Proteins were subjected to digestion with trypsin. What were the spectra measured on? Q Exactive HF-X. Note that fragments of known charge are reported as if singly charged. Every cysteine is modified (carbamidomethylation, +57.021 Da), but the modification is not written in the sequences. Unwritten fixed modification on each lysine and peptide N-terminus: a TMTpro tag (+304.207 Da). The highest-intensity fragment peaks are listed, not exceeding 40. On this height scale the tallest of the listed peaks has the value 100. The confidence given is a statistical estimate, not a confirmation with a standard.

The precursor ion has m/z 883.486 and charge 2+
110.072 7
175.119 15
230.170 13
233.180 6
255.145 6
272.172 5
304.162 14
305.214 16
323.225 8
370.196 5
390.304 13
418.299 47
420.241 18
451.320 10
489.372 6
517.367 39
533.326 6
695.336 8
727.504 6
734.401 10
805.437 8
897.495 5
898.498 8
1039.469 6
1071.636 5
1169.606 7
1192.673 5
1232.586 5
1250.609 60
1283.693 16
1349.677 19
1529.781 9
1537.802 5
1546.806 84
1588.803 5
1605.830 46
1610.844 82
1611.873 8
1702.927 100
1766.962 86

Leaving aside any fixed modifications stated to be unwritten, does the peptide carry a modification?
No modifications to list.

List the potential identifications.
LVPLSQEYVEER
Confidence: 0.99

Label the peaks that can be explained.
y1 175.119, y2 304.162, cleaved tag 305.214, a1 390.304, b1 418.299, a2 489.372, b2 517.367, y5 695.336, b4 727.504, y8 1039.469, b7 1071.636, y10-NH3 1232.586

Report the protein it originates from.
Nuclear pore complex protein Nup93 (NUP93, A0A9F2WBL9), residues 719 to 730.

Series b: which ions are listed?
b1, b2, b4 and b7.

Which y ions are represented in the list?
y1, y2, y5 and y8.